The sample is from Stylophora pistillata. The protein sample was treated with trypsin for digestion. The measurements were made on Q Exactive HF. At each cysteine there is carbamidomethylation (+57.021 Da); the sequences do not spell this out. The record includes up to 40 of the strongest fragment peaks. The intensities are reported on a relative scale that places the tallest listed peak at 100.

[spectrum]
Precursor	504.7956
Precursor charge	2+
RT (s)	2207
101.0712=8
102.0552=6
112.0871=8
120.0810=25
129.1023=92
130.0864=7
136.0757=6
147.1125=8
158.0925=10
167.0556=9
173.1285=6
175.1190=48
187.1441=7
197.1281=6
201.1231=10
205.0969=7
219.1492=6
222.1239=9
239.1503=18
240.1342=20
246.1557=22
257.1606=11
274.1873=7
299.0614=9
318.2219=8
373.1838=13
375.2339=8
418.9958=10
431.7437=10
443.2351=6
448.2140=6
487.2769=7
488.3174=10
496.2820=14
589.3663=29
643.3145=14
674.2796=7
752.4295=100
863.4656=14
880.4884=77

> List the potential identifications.
KQYTLTVR
Probability correct: 0.99

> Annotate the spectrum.
| m/z | ion |
|---|---|
| 101.07 | immonium Q |
| 112.09 | immonium R-NH3 |
| 136.08 | immonium Y |
| 158.09 | y1-NH3+ |
| 173.13 | int. TV-CO |
| 175.12 | y1+ |
| 201.12 | int. TV |
| 239.15 | b2-H2O+ |
| 240.13 | b2-NH3+ |
| 257.16 | b2+ |
| 274.19 | y2+ |
| 375.23 | y3+ |
| 431.74 | y7-H2O++ |
| 488.32 | y4+ |
| 496.28 | prec-NH3++ |
| 589.37 | y5+ |
| 752.43 | y6+ |
| 863.47 | y7-NH3+ |
| 880.49 | y7+ |

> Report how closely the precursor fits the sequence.
The calculated m/z equals 504.7955; accordingly, the error equals +0.3 ppm.

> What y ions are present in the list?
y1, y2, y3, y4, y5, y6 and y7.